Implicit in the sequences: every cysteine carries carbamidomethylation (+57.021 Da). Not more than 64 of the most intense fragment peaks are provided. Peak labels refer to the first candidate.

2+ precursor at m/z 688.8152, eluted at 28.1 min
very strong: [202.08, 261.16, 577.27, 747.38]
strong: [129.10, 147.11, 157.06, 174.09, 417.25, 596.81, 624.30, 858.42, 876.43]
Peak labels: 129.10 = y1-H2O, 147.11 = y1, 174.09 = a2, 202.08 = b2, 261.16 = y2, 417.25 = y4, 577.27 = y5, 747.38 = y7, 858.42 = y8-H2O, 876.43 = y8
Matches:
  NSGNQEGICGVNK (confidence 0.99)
PTMs: only the fixed ones
Elemental formula: C53H89N19O22S
Precursor error: +0.6 ppm
Explained intensity: 89%
Cleavages seen: 7 of 12
From protein: Cysteine protease (A0A3Q7GBL5)
Organism: Solanum lycopersicum
Observed mass: 1375.616 Da

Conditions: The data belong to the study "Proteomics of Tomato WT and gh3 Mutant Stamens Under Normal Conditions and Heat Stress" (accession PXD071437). This one is from Solanum lycopersicum. Proteins were proteolysed with trypsin. Data acquired on Q Exactive.